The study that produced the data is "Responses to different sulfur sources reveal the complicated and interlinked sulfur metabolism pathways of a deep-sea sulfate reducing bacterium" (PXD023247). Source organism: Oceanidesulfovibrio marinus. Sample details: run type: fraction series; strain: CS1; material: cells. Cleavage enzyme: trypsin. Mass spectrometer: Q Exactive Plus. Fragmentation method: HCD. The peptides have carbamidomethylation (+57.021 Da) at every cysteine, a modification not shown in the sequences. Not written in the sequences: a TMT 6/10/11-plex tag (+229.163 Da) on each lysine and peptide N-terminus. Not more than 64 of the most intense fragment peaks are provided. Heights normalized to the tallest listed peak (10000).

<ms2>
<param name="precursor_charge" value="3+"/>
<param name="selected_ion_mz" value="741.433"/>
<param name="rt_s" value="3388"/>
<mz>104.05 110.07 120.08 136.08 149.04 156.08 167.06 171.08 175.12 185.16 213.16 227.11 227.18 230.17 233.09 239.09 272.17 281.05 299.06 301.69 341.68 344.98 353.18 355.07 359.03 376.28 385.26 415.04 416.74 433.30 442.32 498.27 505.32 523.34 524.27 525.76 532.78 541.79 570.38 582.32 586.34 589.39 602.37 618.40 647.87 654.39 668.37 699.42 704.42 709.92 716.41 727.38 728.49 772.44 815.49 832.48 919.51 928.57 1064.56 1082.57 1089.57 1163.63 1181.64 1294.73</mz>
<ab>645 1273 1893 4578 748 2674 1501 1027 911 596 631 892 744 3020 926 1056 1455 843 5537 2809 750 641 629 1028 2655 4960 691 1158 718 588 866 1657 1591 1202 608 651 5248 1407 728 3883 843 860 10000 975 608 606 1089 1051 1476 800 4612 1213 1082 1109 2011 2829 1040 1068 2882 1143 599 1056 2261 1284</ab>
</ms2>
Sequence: VLFN(+0.98)QYSVIIVNPEK
Chance of being right: 0.99
Mods: deamidation on N4
Chemical formula: C99[13C]8H170N20[15N]2O28
Backbone bonds with an ion: 12 of 14
Protein match: Tungsten ABC transporter substrate-binding protein (DQK91_04890, A0A6P1ZKL6)
Taxon: Oceanidesulfovibrio marinus
Order taken from the database: V1-L2, Y6-S7
Peak assignments:
602.37: y_3
376.28: y_1
716.41: y_4
136.08: Imm-Y
230.17: intact tag
1064.56: b_7-H2O
832.48: b_5
301.69: y_3++
1181.64: b_8
815.49: y_5
120.08: Imm-F
505.32: y_2
704.42: b_4
1294.73: b_9
1082.57: b_7
928.57: y_6
1163.63: b_8-H2O
442.32: b_2
589.39: b_3
227.18: II internal
213.16: VI internal
185.16: VI-CO internal